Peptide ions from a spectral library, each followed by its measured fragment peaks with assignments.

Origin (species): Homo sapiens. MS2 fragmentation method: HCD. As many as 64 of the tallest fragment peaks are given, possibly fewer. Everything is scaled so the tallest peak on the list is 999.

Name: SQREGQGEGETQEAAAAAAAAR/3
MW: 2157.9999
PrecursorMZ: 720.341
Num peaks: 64
101.072 201 Imm-Q
102.055 171 Imm-E
110.072 77
115.087 113 int(AA-CO)
119.082 103
129.102 256
143.082 120 int(AA)
157.134 63
158.092 72 y1-NH3
159.077 91 int(EG-CO)
175.119 326 y1
187.071 263 int(EG)
195.076 84
212.103 106 int(TQ-H2O)
213.087 133
214.118 152 int(AAA)
216.098 88 b2
226.119 65
229.130 81 y2-NH3
230.114 311 int(TQ)
240.134 66
241.082 107
244.093 74 int(GEG)
246.156 66 y2
258.109 114 int(QE)
270.108 118 int(GET-H2O)
276.167 193
285.155 141 int(AAAA)
288.118 76 int(GET)
300.167 80 y3-NH3
312.118 77
317.193 113 y3
356.193 127
359.156 105 int(ETQ)
372.199 122 b3
388.230 253 y4
427.230 87
459.267 481 y5
501.244 96 b4
528.256 73
530.305 721 y6
558.264 80 b5
571.247 80 b11-H2O++
580.254 65 b11++
601.342 889 y7
658.328 72 a6
659.293 64
672.378 999 y8
686.321 299 b6
743.422 846 y9
760.339 132
844.390 111
859.408 67
872.441 498
927.516 67
929.407 165 b9
983.497 81 y11-NH3
1000.519 152 y11
1030.456 152 a10
1058.451 391 b10
1101.568 78 y12
1131.506 67 a11
1141.488 90 b11-H2O
1159.501 106 b11
Match confidence: 99%

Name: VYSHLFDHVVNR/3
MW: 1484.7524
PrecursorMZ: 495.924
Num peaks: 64
101.072 74
102.056 92
110.072 550 Imm-H
115.087 67
120.081 286 Imm-F
129.103 236
130.087 94
136.076 999 Imm-Y
143.118 66
147.113 183
159.092 91
175.119 397 y1
185.165 67
197.104 81 int(SH-CO)
197.129 164
199.181 70
201.124 62
203.067 83
208.072 84
215.140 466
221.797 63
223.156 102 int(HL-CO)
225.099 534 int(SH)
225.124 76
235.145 412 a2
243.135 290
246.182 70
251.151 102 int(HL)
263.139 82 b2
272.136 65 y2-NH3
289.163 77 y2
312.683 93 y5++
318.094 70
318.162 410
338.183 189 int(SHL)
370.152 62 int(YSH-H2O)
379.538 65 y9+++
388.162 136 int(YSH)
388.231 385 y3
391.195 92
408.548 102 y10+++
443.732 80 y7++
487.260 118
487.300 289 y4
500.273 146 y8++
538.263 152
550.303 73
560.323 87
568.802 187 y9++
607.314 59
612.318 256 y10++
624.359 318 y5
635.316 820
648.315 71
679.341 56
693.851 108 y11++
739.386 167 y6
748.400 180
750.378 127
759.389 60
823.385 57
862.407 58 b7
886.455 424 y7
999.540 299 y8
Match confidence: 99%